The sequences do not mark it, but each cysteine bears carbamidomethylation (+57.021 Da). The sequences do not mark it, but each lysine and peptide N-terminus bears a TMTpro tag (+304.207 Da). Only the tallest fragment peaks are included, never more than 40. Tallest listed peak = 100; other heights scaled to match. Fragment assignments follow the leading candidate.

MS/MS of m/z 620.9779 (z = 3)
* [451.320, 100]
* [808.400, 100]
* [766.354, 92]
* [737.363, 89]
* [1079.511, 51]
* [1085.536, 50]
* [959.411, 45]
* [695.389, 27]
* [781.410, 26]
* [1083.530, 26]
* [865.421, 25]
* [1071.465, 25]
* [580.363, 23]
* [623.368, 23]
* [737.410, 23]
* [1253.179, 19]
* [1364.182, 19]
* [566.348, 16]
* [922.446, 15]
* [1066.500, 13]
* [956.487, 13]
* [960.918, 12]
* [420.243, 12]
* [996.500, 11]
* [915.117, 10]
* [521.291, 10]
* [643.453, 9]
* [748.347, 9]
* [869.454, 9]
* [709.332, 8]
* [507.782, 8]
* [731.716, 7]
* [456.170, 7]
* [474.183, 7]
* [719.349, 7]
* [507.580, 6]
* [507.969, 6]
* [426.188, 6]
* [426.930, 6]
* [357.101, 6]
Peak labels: 451.320 [y1+ +K], 566.348 [y2+ +D], 623.368 [y3+ +G], 737.410 [y4+ +N], 996.500 [y7+ +GSD], 420.243 [b1+ +D], 709.332 [b4+ +SDS], 766.354 [b5+ +G], 865.421 [b6+ +V], 922.446 [b7+ +G], 748.347 [b5-H2O+]
Proposed sequence: DSDSGVGSDNGDK [90%]
Calculated monoisotopic mass: 1859.8994 Da
Protein: Leucine-rich repeat and calponin homology domain-containing protein 1 (LRCH1, Q9Y2L9)
Residues: 320-332
Protein's organism: Homo sapiens
Order not shown by the fragments: S2-S4, S8-D9

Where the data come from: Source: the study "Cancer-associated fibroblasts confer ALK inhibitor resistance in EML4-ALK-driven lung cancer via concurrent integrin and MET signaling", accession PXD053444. The sample is from Homo sapiens. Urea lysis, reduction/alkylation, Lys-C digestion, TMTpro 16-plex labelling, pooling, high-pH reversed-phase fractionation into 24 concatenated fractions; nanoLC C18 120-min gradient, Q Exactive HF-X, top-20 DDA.